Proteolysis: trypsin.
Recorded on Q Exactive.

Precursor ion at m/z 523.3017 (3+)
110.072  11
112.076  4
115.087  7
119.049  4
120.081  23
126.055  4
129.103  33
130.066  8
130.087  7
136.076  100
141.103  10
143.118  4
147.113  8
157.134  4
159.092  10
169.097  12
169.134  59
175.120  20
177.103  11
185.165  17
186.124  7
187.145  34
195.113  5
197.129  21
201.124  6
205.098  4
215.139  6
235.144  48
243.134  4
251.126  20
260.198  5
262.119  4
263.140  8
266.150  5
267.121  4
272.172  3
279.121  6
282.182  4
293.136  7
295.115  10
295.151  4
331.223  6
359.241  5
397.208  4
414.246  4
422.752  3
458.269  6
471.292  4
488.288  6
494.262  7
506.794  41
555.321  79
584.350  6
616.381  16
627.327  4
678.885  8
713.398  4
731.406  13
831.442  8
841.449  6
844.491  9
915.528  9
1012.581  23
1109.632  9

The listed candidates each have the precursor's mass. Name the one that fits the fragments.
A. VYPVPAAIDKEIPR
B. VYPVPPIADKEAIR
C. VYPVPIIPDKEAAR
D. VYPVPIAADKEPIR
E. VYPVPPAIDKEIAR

The answer is E. Matched ions (b and y): 7 for A, 12 for B, 6 for C, 6 for D and 14 for E.

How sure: high
Assignments:
| m/z | ion |
|---|---|
| 136.08 | Y immonium |
| 141.10 | internal-PA-CO |
| 169.10 | internal-PA |
| 169.13 | internal-PV-CO |
| 175.12 | y1 |
| 195.11 | internal-PP |
| 197.13 | internal-PV |
| 215.14 | internal-EI-CO |
| 235.14 | a2 |
| 243.13 | internal-EI |
| 263.14 | b2 |
| 266.15 | internal-PPA |
| 282.18 | internal-PAI |
| 359.24 | y3 |
| 397.21 | internal-PAID |
| 422.75 | y7++ |
| 458.27 | y8++ |
| 488.29 | y4 |
| 494.26 | internal-PPAID |
| 506.79 | y9++ |
| 555.32 | y10++ |
| 616.38 | y5 |
| 713.40 | y6-H2O |
| 731.41 | y6 |
| 844.49 | y7 |
| 915.53 | y8 |
| 1012.58 | y9 |
| 1109.63 | y10 |